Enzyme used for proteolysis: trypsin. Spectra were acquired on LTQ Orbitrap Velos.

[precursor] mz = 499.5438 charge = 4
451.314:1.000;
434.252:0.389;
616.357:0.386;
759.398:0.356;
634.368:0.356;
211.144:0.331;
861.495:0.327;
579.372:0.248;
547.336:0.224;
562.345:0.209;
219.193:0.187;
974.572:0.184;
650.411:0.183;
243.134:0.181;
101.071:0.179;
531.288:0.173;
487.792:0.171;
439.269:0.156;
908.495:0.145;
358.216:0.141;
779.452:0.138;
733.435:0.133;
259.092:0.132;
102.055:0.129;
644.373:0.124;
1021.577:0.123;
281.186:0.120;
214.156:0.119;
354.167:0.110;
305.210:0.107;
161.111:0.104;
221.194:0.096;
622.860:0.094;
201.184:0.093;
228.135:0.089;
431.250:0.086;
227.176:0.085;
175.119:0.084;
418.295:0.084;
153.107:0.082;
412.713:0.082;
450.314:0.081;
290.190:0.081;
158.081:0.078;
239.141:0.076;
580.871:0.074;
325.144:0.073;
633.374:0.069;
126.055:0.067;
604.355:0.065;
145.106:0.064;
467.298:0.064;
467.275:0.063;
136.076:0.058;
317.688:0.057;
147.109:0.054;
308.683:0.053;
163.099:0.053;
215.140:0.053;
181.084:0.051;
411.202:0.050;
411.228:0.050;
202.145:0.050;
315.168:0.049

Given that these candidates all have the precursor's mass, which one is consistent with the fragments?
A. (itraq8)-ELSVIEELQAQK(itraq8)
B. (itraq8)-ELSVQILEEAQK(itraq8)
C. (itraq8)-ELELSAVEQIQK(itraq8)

B.

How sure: almost certain
Annotation:
- y1 +K(itraq8), 451.314
- y2 +Q, 579.372
- y2++, 290.190
- y3 +A, 650.411
- y4 +E, 779.452
- y5 +E, 908.495
- y6 +L, 1021.577
- b1 +(itraq8)-E, 434.252
- b2 +L, 547.336
- b3 +S, 634.368
- b4 +V, 733.435
- b5 +Q, 861.495
- b6 +I, 974.572
- y2-NH3, 562.345
- y8-H2O++, 622.860
- b3-H2O, 616.357
- internal-LE-CO, 215.140
- internal-IL, 227.176
- internal-VQ, 228.135
- internal-LE, 243.134
- internal-EE, 259.092
- imm Q, 101.071
- imm E, 102.055
- intact tag, 305.210